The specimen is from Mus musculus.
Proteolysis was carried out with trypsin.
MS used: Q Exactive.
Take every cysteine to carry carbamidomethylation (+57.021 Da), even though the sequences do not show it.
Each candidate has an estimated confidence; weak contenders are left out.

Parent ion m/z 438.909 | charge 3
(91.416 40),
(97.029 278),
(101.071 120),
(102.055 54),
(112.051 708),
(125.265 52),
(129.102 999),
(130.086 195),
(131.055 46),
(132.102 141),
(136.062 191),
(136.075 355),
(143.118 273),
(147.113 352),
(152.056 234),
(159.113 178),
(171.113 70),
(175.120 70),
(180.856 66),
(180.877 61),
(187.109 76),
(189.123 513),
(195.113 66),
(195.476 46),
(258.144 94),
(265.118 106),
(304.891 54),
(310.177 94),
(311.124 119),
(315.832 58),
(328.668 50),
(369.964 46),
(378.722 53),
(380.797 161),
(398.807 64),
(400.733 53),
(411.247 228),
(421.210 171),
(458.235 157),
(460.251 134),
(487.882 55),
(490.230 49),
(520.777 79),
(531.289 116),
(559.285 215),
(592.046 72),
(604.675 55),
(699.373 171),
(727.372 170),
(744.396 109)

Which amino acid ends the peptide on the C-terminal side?
Residue: lysine (K).

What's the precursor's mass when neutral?
M = (m/z − 1.00728) × 3 = 1313.705 Da.

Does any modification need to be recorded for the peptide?
No, nothing to report.

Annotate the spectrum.
147.11 y1 +K, 460.25 y4 +NAQ, 378.72 y7++ +PAK, 187.11 b2 +SV, 458.24 b4 +RD, 559.29 b5 +T, 328.67 b6++ +P, 727.37 b7 +A, 520.78 b10++ +KNA, 129.10 y1-H2O, 130.09 y1-NH3, 258.14 y2-NH3, 159.11 a2, 531.29 a5, 699.37 a7, 101.07 immonium Q

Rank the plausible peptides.
SVRDTPAKNAQK - 99%

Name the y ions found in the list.
y1, y4 and y7.

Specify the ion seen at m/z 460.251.
The peak at m/z 460.251 comes from y4, that is, the last 4 residues (NAQK), charge 1+.

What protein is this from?
Nucleophosmin (Npm1, Q61937), residues 194 to 205.